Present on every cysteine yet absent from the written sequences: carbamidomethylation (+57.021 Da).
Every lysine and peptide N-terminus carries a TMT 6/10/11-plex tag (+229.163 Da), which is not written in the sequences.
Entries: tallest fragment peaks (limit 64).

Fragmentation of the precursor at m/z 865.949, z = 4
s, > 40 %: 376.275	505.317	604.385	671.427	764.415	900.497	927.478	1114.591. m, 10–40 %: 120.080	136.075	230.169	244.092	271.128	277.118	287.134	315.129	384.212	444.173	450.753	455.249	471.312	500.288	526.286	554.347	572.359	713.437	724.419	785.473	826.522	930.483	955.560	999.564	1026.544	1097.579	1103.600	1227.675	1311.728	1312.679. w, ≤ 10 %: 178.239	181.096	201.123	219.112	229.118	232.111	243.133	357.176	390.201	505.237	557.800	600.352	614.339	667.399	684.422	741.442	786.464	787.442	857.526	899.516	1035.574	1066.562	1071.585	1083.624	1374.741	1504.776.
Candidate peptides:
#1 AGLTVNDVDIFEINEAFASQAVYCVEK	very strong, 99%
Formula: C149[13C]8H244N34[15N]2O49S; Calculated mass: 3459.7638 Da; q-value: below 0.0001; From protein: Acetyl-CoA acyltransferase 1 (ACAA1, A0ABI7WP67); Protein positions: 334-360; Observed mass: 3459.767 Da; Order not shown by the fragments: A1-L3, E12-A18, S19-Q20
Annotated peaks: 1114.591 b9, 505.317 y2, 927.478 y5, 900.497 b7, 376.275 y1, 764.415 y4, 671.427 b5, 604.385 y3, 120.080 imm(F), 572.359 b4, 230.169 tag ion, 1227.675 b10, 136.075 imm(Y), 277.118 FE internal, 999.564 b8, 471.312 b3, 1097.579 y7, 785.473 b6, 1026.544 y6, 287.134 ASQ internal, 244.092 NE internal, 315.129 NEA internal, 554.347 b4-18, 444.173 NDVD internal, 1312.679 y9, 357.176 EIN internal, 201.123 TV internal, 1374.741 b11, 243.133 EI internal, 390.201 IFE internal, 229.118 DI internal, 219.112 AF internal

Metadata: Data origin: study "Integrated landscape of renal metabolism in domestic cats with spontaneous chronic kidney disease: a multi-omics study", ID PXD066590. Sample species: Felis catus. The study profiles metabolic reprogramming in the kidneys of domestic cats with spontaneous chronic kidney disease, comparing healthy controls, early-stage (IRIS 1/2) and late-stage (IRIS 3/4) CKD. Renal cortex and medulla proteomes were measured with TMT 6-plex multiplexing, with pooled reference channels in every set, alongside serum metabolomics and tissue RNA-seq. Recorded for this sample: material: kidney cortex. Protein cleavage by trypsin. The mass spectrometer used for acquisition was Orbitrap Fusion Lumos.